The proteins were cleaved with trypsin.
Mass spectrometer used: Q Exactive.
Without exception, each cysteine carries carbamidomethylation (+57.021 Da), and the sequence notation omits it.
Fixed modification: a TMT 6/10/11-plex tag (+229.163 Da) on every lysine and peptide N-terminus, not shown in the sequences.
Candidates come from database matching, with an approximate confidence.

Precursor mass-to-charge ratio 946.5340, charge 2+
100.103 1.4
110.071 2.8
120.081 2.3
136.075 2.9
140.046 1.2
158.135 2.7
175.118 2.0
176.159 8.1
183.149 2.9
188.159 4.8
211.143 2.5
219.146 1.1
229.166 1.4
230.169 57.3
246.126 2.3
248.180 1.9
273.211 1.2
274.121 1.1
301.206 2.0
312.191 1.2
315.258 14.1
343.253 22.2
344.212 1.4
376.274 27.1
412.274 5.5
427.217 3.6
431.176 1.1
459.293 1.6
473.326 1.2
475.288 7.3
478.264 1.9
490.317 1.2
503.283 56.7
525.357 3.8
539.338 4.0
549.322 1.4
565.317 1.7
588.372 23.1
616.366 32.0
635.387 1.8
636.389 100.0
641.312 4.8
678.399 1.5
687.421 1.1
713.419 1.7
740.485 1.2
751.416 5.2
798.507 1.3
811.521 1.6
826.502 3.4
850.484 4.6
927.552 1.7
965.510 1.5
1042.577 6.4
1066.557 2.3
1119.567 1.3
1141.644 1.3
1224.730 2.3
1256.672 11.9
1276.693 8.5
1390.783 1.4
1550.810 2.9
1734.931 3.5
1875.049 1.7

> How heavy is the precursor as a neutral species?
The calculation (m/z − 1.00728) × 2 returns 1891.053 Da.

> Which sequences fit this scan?
ICIPLTDVDPYK
Certainty: high

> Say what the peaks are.
imm. Y at 136.075; internal-IP-CO at 183.149; internal-IP at 211.143; tag ion at 230.169; internal-CI-CO at 246.126; internal-CI at 274.121; internal-PLT at 312.191; a1 at 315.258; b1 at 343.253; y1 at 376.274; internal-PLTD at 427.217; internal-TDVD at 431.176; a2 at 475.288; b2 at 503.283; y2 at 539.338; a3 at 588.372; b3 at 616.366; y3 at 636.389; internal-PLTDVD at 641.312; b4 at 713.419; y4 at 751.416; a5 at 798.507; b5 at 826.502; y5 at 850.484; b6 at 927.552; y6 at 965.510; b7 at 1042.577; y7 at 1066.557; b8 at 1141.644; b9 at 1256.672; y9 at 1276.693